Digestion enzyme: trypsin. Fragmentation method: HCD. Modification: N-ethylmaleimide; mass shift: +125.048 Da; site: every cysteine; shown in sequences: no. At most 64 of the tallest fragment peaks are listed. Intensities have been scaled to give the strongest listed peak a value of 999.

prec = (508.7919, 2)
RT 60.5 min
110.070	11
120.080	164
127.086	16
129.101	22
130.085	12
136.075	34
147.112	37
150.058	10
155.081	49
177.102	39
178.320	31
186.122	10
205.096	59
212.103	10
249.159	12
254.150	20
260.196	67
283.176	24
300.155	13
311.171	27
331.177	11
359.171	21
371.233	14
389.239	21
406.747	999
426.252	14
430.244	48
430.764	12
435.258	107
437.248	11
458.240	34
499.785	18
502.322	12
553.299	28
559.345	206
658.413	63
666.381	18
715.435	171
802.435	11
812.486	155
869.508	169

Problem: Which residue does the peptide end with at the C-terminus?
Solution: Lysine, written K.

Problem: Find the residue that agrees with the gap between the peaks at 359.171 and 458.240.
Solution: That is a gap of 99.069, so it matches valine (V) (residue mass 99.068).

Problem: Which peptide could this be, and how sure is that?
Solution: FGPGVGIELK (99%)

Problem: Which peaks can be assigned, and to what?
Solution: 120.080 imm F, 127.086 int. GP-CO, 129.101 y1-H2O, 130.085 y1-NH3, 147.112 y1, 155.081 int. GP, 177.102 a2, 205.096 b2, 212.103 int. GPG, 254.150 int. PGV, 260.196 y2, 300.155 int. GIE, 311.171 int. GPGV, 331.177 a4, 359.171 b4, 389.239 y3, 406.747 y8^2, 426.252 y9-H2O^2, 430.244 a5, 435.258 y9^2, 458.240 b5, 499.785 precursor-H2O^2, 502.322 y4, 553.299 int. PGVGIE, 559.345 y5, 658.413 y6, 715.435 y7, 812.486 y8, 869.508 y9